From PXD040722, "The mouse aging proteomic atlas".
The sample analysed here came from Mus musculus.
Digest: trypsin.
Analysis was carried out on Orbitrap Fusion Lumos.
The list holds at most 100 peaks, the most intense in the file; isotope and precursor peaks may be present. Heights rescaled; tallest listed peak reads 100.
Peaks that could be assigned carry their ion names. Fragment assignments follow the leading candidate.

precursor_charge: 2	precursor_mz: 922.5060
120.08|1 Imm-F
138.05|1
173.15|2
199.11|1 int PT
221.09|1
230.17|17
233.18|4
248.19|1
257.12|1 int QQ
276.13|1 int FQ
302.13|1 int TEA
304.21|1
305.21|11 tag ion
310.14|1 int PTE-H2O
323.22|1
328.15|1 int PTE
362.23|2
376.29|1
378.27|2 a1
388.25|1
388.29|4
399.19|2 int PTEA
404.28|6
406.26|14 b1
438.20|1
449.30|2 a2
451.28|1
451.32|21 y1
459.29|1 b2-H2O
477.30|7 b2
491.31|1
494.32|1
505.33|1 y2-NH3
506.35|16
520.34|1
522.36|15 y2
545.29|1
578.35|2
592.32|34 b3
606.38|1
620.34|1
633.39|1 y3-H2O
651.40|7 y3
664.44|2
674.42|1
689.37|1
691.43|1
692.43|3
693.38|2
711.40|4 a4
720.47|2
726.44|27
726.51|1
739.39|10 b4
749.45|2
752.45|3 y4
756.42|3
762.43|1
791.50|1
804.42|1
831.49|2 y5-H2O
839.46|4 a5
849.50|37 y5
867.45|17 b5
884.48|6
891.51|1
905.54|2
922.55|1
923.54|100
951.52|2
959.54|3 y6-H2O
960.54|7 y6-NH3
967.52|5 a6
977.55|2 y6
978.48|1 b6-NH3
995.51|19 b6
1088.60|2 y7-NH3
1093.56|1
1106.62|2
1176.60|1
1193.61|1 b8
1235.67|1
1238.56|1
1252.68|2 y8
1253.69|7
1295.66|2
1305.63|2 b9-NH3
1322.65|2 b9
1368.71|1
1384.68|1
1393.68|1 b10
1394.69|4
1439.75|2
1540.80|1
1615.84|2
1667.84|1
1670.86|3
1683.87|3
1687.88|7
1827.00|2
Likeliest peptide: [+304.2071]-TADFQQPTEAK[+304.2071]
Confidence in the match: firm
Other contenders: n/a
Molecular formula: C69[13C]14H132N16[15N]4O26
Monoisotopic mass: 1842.9973 Da
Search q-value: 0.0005
Neutral mass: 1842.997 Da
Peptide ends: one end was not made by the enzyme
Residues the ladder does not order: none